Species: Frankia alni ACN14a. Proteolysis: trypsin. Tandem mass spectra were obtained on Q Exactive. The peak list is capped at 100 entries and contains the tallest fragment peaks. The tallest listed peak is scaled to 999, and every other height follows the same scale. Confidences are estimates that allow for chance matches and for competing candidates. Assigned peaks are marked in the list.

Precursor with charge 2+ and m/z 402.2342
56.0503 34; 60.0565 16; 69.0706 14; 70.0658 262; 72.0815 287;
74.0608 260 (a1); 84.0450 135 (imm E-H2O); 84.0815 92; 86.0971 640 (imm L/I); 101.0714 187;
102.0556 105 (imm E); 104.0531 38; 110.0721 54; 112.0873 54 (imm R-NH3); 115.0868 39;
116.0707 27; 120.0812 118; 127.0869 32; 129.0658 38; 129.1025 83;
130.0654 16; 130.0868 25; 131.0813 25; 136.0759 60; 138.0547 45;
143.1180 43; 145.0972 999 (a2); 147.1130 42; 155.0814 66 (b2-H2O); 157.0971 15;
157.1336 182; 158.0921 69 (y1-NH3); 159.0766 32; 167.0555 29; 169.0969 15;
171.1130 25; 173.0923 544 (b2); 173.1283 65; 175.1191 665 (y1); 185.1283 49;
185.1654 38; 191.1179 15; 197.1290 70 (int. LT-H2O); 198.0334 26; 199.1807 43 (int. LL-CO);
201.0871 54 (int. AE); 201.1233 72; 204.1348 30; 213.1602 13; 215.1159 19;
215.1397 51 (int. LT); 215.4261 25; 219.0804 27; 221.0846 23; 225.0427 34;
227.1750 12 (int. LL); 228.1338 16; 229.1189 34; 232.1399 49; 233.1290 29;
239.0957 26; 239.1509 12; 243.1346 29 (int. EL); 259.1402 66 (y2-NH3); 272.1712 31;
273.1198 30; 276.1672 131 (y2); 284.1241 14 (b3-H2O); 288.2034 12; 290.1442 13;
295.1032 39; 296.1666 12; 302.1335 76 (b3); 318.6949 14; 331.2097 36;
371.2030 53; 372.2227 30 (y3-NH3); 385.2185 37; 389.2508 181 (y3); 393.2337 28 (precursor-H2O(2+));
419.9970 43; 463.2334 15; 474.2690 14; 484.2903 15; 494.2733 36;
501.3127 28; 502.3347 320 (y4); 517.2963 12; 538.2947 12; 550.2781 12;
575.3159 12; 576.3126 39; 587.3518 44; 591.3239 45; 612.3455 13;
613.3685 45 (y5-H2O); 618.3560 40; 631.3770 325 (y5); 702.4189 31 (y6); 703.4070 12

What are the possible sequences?
* TAELLTR - confident
Likely also present: VRDLQPYVGR, charge 3, m/z 401.56; its peaks: y2 232.14, y3 331.21, b3 371.20, b4 484.29, y4 494.27, y5 591.32, b5 612.35